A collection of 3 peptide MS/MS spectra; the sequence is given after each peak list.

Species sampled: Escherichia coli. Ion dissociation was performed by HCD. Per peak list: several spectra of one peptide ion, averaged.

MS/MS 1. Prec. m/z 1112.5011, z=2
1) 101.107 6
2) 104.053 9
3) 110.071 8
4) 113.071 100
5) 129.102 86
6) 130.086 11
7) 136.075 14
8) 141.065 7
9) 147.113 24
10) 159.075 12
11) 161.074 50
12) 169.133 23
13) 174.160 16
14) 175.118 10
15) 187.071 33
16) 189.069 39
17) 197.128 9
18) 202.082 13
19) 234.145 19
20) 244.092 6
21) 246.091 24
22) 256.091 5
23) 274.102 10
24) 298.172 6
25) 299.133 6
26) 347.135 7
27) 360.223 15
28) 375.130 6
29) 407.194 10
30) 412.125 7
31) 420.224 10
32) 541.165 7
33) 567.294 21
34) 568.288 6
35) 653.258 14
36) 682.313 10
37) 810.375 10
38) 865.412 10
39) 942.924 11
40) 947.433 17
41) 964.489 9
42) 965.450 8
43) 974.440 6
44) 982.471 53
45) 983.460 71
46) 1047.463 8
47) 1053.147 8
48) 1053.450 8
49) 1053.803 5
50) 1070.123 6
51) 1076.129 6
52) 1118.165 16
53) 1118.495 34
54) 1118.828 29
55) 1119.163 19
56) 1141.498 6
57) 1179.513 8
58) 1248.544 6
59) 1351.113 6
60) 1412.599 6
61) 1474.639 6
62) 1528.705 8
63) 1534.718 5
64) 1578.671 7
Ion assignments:
147.113  y1
234.145  y2
420.224  y3
567.294  y4
682.313  y5
810.375  y6
947.433  y7
407.194  b3
653.258  b5
865.412  b7
964.489  b8
129.102  y1-H2O
130.086  y1-NH3
101.107  a1
104.053  imm M
110.071  imm H
136.075  imm Y
568.288  y4 M+1
Proposed peptides:
1) KYDMDLVVCGH[Oxidation]HQDFWSK, fairly high, 90%
Explained intensity: 28%
Taxon: Escherichia coli

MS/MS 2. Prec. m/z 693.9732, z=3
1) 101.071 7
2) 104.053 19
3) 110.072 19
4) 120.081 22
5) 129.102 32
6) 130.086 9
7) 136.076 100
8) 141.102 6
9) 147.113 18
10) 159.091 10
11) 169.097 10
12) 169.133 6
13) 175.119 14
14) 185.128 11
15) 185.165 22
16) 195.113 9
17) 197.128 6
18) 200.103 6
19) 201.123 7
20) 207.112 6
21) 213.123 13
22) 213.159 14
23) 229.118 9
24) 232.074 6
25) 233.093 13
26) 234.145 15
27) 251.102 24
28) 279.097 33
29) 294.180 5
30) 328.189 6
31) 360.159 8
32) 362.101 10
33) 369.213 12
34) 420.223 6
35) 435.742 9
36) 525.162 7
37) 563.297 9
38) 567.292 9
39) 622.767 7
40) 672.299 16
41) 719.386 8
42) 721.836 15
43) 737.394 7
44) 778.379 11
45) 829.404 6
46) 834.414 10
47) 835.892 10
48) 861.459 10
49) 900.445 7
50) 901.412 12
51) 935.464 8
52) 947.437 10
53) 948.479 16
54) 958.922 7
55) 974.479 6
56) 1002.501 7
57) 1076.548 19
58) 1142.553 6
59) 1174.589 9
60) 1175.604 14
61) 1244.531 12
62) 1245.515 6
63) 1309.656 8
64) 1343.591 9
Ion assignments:
147.113  y1
234.145  y2
420.223  y3
567.292  y4
947.437  y7
1244.531  y10
622.767  y10++
1343.591  y11
672.299  y11++
721.836  y12++
778.379  y13++
835.892  y14++
901.412  y15++
958.922  y16++
279.097  b2
525.162  b4
129.102  y1-H2O
130.086  y1-NH3
251.102  a2
185.165  internal-LV-CO
201.123  internal-DL-CO
213.159  internal-LV
229.118  internal-DL
328.189  internal-DLV
360.159  internal-MDL
362.101  internal-DMD
101.071  imm Q
104.053  imm M
110.072  imm H
120.081  imm F
136.076  imm Y
159.091  imm W
1245.515  y10 M+1
Proposed peptides:
1) YDMDLVVCGHHQDFWSK, high, 99%
Explained intensity: 65%
Taxon: Escherichia coli

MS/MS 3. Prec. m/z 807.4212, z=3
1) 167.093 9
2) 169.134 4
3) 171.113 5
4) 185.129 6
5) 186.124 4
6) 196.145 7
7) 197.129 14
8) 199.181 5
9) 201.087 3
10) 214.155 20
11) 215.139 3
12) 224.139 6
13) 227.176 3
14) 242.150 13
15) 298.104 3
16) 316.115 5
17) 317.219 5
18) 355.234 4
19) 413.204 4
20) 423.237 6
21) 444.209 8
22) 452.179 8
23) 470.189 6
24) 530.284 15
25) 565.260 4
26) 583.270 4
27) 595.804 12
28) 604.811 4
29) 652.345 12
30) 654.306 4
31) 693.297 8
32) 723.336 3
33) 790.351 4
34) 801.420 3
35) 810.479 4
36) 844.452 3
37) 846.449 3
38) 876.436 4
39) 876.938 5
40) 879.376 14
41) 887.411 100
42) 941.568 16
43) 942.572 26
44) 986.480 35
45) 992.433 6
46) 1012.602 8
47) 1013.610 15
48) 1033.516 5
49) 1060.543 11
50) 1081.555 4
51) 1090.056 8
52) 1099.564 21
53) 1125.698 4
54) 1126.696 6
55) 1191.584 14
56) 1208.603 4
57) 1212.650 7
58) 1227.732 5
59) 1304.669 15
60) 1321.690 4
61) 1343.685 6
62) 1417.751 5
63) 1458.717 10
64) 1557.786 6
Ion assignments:
790.351  y6
887.411  y7
444.209  y7++
986.480  y8
1099.564  y9
1212.650  y10
1343.685  y11
1458.717  y12
1557.786  y13
876.436  y14++
1033.516  y17++
1090.056  y18++
242.150  b2
355.234  b3
1208.603  b10
604.811  b10++
1321.690  b11
1081.555  y9-H2O
224.139  b2-H2O
846.449  b7-NH3
423.237  b7-H2O++
1060.543  b9-NH3
530.284  b9-H2O++
1191.584  b10-NH3
595.804  b10-H2O++
1304.669  b11-NH3
1417.751  b12-NH3
214.155  a2
801.420  parent-H2O+++
169.134  internal-VP-CO
197.129  internal-VP
199.181  internal-LI-CO
227.176  internal-LI
876.938  y14++ M+1
Proposed peptides:
1) QLINTVH[Carbamidomethyl]VDMLIVPLRDEEE, high, 99%
Explained intensity: 65%
Taxon: Escherichia coli